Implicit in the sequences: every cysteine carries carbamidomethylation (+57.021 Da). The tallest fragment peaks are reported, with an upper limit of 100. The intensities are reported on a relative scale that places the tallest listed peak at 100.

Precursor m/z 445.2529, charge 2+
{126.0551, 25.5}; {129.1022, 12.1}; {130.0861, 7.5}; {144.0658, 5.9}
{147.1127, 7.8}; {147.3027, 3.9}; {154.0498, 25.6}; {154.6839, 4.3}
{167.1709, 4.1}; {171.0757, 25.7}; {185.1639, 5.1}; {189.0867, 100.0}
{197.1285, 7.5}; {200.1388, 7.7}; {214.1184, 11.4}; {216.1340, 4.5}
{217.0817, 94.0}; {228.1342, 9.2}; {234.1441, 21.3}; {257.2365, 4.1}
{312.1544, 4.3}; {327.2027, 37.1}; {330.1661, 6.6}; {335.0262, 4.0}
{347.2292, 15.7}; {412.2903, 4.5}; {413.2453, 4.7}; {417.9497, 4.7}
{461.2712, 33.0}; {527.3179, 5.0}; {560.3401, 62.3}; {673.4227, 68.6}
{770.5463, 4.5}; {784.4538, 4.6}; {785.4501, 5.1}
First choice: SEIVNLSK [near certain, 99%]
Mass error: -0.4 ppm | Share of listed intensity explained: 78% | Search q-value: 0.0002 | Source protein: CCR4-NOT transcription complex subunit 1 (LOC113504324, A0A7E5WNX7)
Identified fragments: a2 189.0867, b2 217.0817, y6 673.4227, y5 560.3401, int IVN 327.2027, y4 461.2712, y2 234.1441, y3 347.2292, y1-H2O 129.1022, int VN 214.1184, int NL 228.1342, y1 147.1127, int NL-CO 200.1388, y1-NH3 130.0861, b3 330.1661, y7-H2O 784.4538, y2-H2O 216.1340, b3-H2O 312.1544

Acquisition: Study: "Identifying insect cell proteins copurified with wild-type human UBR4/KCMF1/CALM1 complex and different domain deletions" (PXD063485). Sample species: Trichoplusia ni. Conditions of this sample: strain: High Five cells; material: purified recombinant human UBR4/KCMF1/CALM1 complex with copurified insect proteins; extract: HisTrap affinity and size-exclusion purification. Digestion was done with trypsin. Tandem mass spectra were obtained on Orbitrap Exploris 480 by means of HCD fragmentation.